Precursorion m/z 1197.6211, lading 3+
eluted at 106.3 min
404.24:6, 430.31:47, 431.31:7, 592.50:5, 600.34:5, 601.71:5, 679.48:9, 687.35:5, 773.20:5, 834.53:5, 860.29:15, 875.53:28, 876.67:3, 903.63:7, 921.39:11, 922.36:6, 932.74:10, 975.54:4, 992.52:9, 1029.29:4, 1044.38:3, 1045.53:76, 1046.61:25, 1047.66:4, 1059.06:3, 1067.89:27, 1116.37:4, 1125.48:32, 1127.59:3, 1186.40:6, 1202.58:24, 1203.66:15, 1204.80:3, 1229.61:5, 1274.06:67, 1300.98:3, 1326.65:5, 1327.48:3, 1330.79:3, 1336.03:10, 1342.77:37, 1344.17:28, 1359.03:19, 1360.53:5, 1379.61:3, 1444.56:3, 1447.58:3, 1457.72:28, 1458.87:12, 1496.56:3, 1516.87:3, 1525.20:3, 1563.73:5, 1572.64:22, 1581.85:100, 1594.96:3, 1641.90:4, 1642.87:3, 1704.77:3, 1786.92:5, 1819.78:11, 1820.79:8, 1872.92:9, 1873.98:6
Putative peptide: (+304.21)-VSTSPVGLPSIDPSGSSPSSSSAPLASFSGIPGTR (99%)
Modifications: a TMTpro tag on the N-terminus; Theoretical neutral mass: 3589.8436 Da; Precursor mass error: -0.6 ppm; Share of listed intensity explained: 72%; Bonds covered: 20 of 34; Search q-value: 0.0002
Peak annotations: 404.24 b1+, 430.31 y4+, 431.31 y4+ 13C, 592.50 b3+, 600.34 y6+, 679.48 b4+, 687.35 y7+, 834.53 y8+, 860.29 y18++, 875.53 b6+, 876.67 b6+ 13C, 921.39 y9+, 922.36 y9+ 13C, 932.74 b7+, 992.52 y10+, 1029.29 b19++, 1045.53 b8+, 1046.61 b8+ 13C, 1067.89 y23++, 1125.48 y24++, 1202.58 y12+, 1203.66 y12+ 13C, 1229.61 b10+, 1274.06 y27++, 1326.65 b26-H2O++, 1336.03 b26++, 1342.77 b11+, 1359.03 y29++, 1360.53 y14+, 1457.72 b12+, 1458.87 b12+ 13C, 1496.56 b29++, 1516.87 y16-H2O+, 1572.64 b31-H2O++, 1641.90 b14+, 1642.87 b14+ 13C, 1872.92 b17+, 1873.98 b17+ 13C

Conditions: Species sampled: Homo sapiens. Peptides were generated by digestion with trypsin. Acquisition: CID on Orbitrap Fusion Lumos. Expect fragment mass errors of up to 0.5 m/z.